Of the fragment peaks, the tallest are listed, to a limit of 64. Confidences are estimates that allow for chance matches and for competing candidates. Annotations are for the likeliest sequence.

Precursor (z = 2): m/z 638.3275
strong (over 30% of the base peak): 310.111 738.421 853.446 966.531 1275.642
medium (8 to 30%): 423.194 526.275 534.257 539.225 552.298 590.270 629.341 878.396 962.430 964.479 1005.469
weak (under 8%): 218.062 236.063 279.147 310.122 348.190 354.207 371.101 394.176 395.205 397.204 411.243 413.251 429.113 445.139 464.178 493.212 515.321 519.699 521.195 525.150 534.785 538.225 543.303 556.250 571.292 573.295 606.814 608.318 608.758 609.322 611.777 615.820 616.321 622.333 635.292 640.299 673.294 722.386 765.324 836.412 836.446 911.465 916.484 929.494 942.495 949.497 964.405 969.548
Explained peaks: 310.111 b2; 395.205 a3; 411.243 y3; 423.194 b3; 526.275 y4; 538.225 b4; 552.298 y9 2+; 622.333 y5-NH3; 738.421 y6; 836.412 y7-NH3; 853.446 y7; 949.497 y8-NH3; 964.479 b8; 966.531 y8; 1275.642 parent
Best candidate: [+57.0215]-DHLDVLDVHR [0.75]; else D[+57.0215]HLDVLDVHR [0.10]
Same sequence; the site is what is uncertain.

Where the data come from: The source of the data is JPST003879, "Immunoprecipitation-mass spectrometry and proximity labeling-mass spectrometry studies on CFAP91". Taxonomy: Mus musculus. The sample: method: nanoLC-MS/MS, timsTOF Pro. Proteins were proteolysed with trypsin.